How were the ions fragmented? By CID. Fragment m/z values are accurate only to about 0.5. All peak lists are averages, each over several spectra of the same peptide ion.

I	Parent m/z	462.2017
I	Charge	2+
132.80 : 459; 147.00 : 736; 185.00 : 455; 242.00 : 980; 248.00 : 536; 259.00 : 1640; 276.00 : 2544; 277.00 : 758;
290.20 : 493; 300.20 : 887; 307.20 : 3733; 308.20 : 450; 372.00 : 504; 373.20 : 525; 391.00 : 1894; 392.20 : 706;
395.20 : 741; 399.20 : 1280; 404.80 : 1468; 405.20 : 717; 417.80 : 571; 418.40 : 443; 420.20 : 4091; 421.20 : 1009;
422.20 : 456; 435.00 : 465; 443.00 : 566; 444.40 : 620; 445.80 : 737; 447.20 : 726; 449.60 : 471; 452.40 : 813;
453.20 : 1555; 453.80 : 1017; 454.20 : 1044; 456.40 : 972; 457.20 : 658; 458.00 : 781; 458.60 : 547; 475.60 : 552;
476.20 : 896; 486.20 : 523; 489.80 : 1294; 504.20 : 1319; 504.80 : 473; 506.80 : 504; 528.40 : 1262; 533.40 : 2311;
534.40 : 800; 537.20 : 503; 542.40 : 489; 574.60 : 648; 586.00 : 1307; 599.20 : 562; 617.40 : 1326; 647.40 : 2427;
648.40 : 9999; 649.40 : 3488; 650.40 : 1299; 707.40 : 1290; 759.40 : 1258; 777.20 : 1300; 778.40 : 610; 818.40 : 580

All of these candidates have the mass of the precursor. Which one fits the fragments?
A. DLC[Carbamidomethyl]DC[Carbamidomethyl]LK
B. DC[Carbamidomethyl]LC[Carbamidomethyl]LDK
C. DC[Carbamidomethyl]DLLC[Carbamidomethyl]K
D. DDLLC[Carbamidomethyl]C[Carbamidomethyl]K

Result: C, DC[Carbamidomethyl]DLLC[Carbamidomethyl]K.

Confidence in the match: confident
Marked peaks: 147.00 [y1]; 307.20 [y2]; 420.20 [y3]; 533.40 [y4]; 648.40 [y5]; 404.80 [y6²⁺]; 276.00 [b2]; 391.00 [b3]; 504.20 [b4]; 617.40 [b5]; 777.20 [b6]; 290.20 [y2-NH3]; 373.20 [b3-H2O]; 486.20 [b4-H2O]; 599.20 [b5-H2O]; 759.40 [b6-H2O]; 248.00 [a2]; 453.20 [precursor-H2O²⁺]; 421.20 [y3 M+1]; 534.40 [y4 M+1]; 649.40 [y5 M+1]